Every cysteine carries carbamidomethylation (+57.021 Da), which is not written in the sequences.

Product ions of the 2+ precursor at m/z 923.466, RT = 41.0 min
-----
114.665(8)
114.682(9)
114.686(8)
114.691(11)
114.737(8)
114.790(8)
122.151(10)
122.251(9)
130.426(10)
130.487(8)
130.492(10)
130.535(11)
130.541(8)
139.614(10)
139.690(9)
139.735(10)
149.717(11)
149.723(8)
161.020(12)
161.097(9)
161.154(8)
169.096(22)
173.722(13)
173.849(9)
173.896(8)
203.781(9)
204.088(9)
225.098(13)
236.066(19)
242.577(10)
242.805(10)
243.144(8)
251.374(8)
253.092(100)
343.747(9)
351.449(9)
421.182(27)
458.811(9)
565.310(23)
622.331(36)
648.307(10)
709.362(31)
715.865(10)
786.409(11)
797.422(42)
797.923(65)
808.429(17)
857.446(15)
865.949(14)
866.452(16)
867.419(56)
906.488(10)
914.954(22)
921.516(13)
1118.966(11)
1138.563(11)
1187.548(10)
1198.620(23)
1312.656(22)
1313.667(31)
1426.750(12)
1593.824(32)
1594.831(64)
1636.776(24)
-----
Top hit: DHPALNYNIVSGPPSHK (0.99)
Modifications: none; Monoisotopic mass: 1844.9169 Da; Intensity explained: 49%; Backbone bonds with an ion: 10 of 16; Neutral mass: 1844.917 Da; Residues the ladder does not order: P3-A4, Y7-N8, P13-K17
Fragment matches: 225.098 [a2], 253.092 [b2], 421.182 [b4], 565.310 [y5], 622.331 [y6], 648.307 [b6], 709.362 [y7], 797.422 [y15²⁺], 797.923 [y15²⁺ isotope], 808.429 [y8], 857.446 [y16-NH3²⁺], 865.949 [y16²⁺], 866.452 [y16²⁺ isotope], 914.954 [p-NH3²⁺], 921.516 [y9], 1198.620 [y11], 1312.656 [y12], 1313.667 [y12 isotope], 1593.824 [y15]

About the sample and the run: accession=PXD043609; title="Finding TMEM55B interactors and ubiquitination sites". The sample was obtained from Homo sapiens. Adenovirus-expressed TMEM55B-WT-GFP or P66A-GFP in U2OS cells, ±300 µM NaAsO2 for 2 h; GFP-Trap immunoprecipitation, SDS-PAGE gel bands, TCEP/chloroacetamide, chymotrypsin digestion; nanoLC (Ultimate 3000) on Orbitrap Fusion Lumos; Mascot/Proteome Discoverer label-free AUC. Experimental condition: strain: U2OS; material: cells; genotype: overexpression of TMEM55B-GFP; extract: GFP immunoprecipitation, gel bands. Fragmentation: HCD; instrument: Orbitrap Fusion Lumos.